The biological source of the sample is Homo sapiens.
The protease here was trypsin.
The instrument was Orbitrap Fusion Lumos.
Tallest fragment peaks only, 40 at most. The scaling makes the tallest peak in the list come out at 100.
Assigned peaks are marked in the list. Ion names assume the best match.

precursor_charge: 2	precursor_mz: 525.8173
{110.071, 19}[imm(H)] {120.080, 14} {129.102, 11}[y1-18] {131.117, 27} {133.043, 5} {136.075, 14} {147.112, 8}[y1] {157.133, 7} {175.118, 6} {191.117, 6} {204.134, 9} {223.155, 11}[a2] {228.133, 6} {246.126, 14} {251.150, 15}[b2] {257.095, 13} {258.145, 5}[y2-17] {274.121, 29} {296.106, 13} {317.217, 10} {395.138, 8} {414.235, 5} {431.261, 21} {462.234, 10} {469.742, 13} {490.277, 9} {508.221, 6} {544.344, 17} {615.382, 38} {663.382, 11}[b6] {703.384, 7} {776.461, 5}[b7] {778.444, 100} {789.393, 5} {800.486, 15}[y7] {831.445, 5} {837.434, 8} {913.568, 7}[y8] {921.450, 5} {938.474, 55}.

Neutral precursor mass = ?
1049.620 Da, i.e. (m/z − 1.00728) × 2.

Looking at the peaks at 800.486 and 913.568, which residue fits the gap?
The two peaks differ by 113.082; this matches leucine or isoleucine (L/I), residue mass 113.084.

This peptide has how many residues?
It has 9 residues.

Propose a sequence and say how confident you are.
HLLEGLLQK (near certain)
Likely co-fragmented peptide: IC(cam)YAINLGK, charge 2, m/z 526.28; its peaks: y2 204.134, b2 274.121, y3 317.217, y4 431.261, b4 508.221, y5 544.344, y6 615.382, y7 778.444, y8 938.474